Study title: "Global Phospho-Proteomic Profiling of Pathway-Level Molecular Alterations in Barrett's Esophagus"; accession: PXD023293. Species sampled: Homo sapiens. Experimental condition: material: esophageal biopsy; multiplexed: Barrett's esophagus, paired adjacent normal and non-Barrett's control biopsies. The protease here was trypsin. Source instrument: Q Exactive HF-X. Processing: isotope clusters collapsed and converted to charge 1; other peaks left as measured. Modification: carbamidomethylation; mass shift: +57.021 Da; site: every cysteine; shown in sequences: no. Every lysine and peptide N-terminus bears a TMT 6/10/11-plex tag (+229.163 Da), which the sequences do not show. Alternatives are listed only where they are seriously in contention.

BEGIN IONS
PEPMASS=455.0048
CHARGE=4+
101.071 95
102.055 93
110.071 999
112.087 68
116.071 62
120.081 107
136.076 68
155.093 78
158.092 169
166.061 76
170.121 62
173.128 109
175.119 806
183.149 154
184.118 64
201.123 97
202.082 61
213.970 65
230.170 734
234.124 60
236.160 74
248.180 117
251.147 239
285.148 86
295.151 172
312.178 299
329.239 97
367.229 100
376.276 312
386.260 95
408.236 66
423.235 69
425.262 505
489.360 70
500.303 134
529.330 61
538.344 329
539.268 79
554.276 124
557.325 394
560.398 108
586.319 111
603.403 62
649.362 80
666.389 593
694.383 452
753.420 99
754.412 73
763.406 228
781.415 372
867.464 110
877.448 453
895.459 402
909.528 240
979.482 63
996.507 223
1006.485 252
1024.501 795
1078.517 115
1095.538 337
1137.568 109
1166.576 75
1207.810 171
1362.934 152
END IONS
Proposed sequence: VGNGHSNEAALILHR
Match probability: 99%
Not ruled out: none in contention
Mods: only the fixed ones
Formula: C75[13C]4H130N25[15N]O23
Mass error: -0.3 ppm
Intensity explained: 74%
From protein: Alpha-mannosidase 2 (MAN2A1, Q16706)
Residues: 1058-1072
Taxon: Homo sapiens
Order not shown by the fragments: none
Annotation:
102.055	E immonium
110.071	H immonium
112.087	R-17 immonium
158.092	y1-17
175.119	y1
202.082	int SN
230.170	intact tag
295.151	y2-17
312.178	y2
329.239	b1
386.260	b2
408.236	y3-17
425.262	y3
500.303	b3
529.330	a4
538.344	y4
539.268	b9-18^2
557.325	b4
666.389	a5
694.383	b5
753.420	b13^2
763.406	b6-18
781.415	b6
867.464	a7
877.448	b7-18
895.459	b7
996.507	a8
1006.485	b8-18
1024.501	b8
1078.517	b9-17
1095.538	b9
1166.576	b10